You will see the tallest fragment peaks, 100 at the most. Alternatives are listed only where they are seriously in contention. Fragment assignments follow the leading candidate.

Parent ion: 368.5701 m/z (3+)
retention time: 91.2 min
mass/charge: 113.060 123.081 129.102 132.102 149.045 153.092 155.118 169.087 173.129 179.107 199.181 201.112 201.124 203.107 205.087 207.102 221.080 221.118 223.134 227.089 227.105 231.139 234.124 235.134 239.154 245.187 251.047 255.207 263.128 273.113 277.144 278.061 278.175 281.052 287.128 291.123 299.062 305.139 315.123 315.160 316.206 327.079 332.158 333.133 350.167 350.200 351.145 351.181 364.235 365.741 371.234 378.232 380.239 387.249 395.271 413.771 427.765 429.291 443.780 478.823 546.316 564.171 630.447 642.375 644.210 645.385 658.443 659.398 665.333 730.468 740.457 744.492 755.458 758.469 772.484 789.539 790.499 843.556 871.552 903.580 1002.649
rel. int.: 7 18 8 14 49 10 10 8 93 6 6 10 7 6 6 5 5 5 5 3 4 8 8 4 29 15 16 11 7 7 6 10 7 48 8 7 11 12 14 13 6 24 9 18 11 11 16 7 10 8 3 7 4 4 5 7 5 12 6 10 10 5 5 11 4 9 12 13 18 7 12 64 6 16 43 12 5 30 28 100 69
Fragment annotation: 132.102 (y1 +L), 245.187 (y2 +L), 789.539 (y6), 395.271 (y6^2+), 903.580 (y7 +N), 1002.649 (y8 +V), 201.124 (b2 +TV), 443.780 (y7-17^2+), 173.129 (a2), 546.316 (internal NFRK)
Rank 1: TVNFRKLLL
Match probability: 99%
Could also be: nothing close
Molecular formula: C52H90N14O12 | Share of listed intensity explained: 28% | Cleavages seen: 5 of 8 | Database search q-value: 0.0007 | Order not shown by the fragments: F4-L7

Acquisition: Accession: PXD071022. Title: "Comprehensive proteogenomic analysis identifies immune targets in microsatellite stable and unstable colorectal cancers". Organism: Homo sapiens. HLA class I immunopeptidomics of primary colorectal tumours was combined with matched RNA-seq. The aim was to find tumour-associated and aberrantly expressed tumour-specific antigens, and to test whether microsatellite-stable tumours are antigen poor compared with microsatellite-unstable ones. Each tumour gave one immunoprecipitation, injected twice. Sample details: material: primary tumor tissue (colon); clinical group: gastrointestinal stromal tumor; extract: HLA class I peptides (W6/32 immunoprecipitation). Sample preparation did not include digestion with a protease. The experiment used Orbitrap Ascend as its mass spectrometer.